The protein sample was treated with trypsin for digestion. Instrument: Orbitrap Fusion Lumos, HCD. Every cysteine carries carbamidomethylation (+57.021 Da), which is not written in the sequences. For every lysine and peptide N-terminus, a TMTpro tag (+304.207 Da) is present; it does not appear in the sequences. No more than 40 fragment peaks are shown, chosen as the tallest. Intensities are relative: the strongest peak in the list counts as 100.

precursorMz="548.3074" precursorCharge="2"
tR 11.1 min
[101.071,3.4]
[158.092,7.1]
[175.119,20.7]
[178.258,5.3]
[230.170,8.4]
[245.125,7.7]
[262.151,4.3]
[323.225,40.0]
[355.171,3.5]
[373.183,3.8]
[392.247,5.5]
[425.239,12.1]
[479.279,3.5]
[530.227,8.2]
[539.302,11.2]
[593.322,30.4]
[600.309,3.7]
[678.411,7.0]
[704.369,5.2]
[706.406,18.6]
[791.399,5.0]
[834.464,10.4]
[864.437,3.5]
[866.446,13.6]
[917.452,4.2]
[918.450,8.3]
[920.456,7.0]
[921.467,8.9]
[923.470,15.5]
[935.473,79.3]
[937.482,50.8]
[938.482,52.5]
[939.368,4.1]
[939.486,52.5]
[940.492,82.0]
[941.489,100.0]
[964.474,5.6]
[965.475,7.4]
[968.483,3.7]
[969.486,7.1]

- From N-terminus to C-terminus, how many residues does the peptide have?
  7 residues long.

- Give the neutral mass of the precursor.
  Mass (neutral) 1094.600 Da, computed as (m/z − 1.00728) × 2.

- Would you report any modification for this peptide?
  No modifications to list.

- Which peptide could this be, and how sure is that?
  SSNLQSR
Posterior probability: 0.99
Other contenders: none found

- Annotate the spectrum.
  101.07 is immonium Q, 158.09 is y1-NH3, 175.12 is y1, 245.13 is y2-NH3, 262.15 is y2, 373.18 is y3-NH3, 392.25 is b1, 479.28 is b2, 539.30 is parent-H2O²⁺, 593.32 is b3, 600.31 is y5-NH3, 678.41 is a4, 704.37 is y6, 706.41 is b4, 834.46 is b5

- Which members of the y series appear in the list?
  y1, y2 and y6.

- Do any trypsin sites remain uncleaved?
  The peptide contains none.

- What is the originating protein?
  LIM domain-binding protein 3 (Ldb3, Q9JKS4), residues 264 to 270 (shared; other genes: 1).